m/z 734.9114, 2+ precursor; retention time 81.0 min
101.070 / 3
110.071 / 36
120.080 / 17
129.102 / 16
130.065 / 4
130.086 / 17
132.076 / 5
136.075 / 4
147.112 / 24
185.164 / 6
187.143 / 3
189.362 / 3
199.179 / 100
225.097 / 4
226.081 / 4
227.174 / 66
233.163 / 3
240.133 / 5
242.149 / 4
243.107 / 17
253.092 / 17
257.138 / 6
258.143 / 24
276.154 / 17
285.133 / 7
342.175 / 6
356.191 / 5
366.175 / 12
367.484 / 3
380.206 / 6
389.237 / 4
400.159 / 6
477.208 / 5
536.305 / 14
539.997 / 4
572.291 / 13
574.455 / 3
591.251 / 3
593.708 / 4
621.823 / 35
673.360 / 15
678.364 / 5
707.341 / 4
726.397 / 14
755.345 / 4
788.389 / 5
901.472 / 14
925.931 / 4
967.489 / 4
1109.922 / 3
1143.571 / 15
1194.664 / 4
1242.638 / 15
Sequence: LLVNQLDHFIEK
Estimated confidence: 0.99
Modifications: none
Chemical formula: C68H109N17O19
Theoretical neutral mass: 1467.8086 Da
Precursor mass error: -0.2 ppm
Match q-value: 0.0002
Protein: BMA-SPP-10 (bma-spp-10, A0A1U7F3L5)
Taxon: Brugia malayi
Fragment annotation:
immonium Q: 101.070
immonium H: 110.071
immonium F: 120.080
y1-H2O: 129.102
y1-NH3: 130.086
y1: 147.112
a2: 199.179
internal-DH-CO: 225.097
b2: 227.174
internal-QL: 242.149
internal-NQ: 243.107
internal-DH: 253.092
internal-HF-CO: 257.138
y2-H2O: 258.143
y2: 276.154
internal-HF: 285.133
internal-VNQ: 342.175
internal-NQL: 356.191
internal-LDH: 366.175
y3: 389.237
internal-DHF: 400.159
y4: 536.305
y9²⁺: 572.291
y10²⁺: 621.823
y5: 673.360
y11²⁺: 678.364
parent-NH3²⁺: 726.397
y6: 788.389
y7: 901.472
y9: 1143.571
y10: 1242.638

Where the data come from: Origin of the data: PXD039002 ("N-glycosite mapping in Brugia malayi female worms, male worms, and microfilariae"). Sample source (organism): Brugia malayi. Conditions of this sample: material: whole worms; time: adult female; treatment: PNGase F deglycosylation in 18O water; extract: total tryptic peptides (no enrichment). Digestion protease: trypsin. Tandem mass spectra were obtained on Q Exactive by means of HCD fragmentation.